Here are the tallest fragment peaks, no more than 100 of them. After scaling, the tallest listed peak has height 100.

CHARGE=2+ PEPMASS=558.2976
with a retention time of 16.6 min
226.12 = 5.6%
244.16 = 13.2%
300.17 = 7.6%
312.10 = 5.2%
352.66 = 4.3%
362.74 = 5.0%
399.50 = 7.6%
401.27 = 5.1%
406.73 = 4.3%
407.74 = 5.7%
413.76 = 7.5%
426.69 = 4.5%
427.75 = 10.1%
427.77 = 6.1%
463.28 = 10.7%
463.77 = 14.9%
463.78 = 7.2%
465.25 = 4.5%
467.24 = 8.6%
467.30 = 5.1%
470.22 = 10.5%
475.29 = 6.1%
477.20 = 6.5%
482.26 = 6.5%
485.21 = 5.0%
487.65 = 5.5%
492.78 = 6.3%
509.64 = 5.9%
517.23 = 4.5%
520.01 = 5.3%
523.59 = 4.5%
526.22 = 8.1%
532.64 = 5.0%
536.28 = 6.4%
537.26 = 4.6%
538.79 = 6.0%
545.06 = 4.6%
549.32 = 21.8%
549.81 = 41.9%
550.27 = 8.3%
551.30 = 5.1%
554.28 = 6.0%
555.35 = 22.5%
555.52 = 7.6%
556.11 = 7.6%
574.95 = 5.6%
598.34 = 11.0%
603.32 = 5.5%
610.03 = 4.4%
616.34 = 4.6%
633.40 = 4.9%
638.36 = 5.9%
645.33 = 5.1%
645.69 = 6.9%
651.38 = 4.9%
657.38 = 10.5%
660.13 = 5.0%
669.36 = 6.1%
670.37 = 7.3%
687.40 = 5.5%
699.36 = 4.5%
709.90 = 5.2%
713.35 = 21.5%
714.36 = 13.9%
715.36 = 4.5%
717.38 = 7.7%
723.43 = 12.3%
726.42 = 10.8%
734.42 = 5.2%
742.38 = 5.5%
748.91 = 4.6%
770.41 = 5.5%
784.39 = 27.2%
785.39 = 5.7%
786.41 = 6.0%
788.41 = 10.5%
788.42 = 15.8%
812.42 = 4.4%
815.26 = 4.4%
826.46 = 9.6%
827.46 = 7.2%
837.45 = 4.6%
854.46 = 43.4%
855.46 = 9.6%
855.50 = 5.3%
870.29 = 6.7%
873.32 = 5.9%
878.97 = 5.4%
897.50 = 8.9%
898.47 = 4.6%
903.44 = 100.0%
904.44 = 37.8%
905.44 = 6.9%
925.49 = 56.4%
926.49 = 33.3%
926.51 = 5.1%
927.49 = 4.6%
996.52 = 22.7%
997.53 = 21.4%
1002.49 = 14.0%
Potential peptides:
- IVDARPAMAAT (confident)
Modifications: none | Molecular formula: C47H82N14O15S | Theoretical neutral mass: 1114.5805 Da | Bond coverage: 9 of 10 | Protein's organism: Homo sapiens | Cleavage: one end was not made by the enzyme | Order not fixed by the main ion series: P6-A7
Annotated peaks:
y9: 903.44
b9: 925.49
b8: 854.46
y9 isotope: 904.44
b9 isotope: 926.49
b10: 996.52
b5: 555.35
p-H2O++: 549.32
y8: 788.42
y10: 1002.49
y3-H2O: 244.16
b7: 723.43
b9++: 463.28
b8++: 427.75
a8: 826.46
b8 isotope: 855.46
a9: 897.50
y7: 717.38
a3: 300.17
y8-H2O: 770.41
b8-NH3: 837.45
y7-H2O: 699.36

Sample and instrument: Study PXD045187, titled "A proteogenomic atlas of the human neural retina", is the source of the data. The sample analysed here came from Homo sapiens. The sample: material: neural retina; clinical group: healthy (no visual impairment). The peptides result from digestion with chymotrypsin. These spectra were measured on timsTOF Pro 2. Low-resolution MS/MS; allow 0.5 m/z on fragment masses.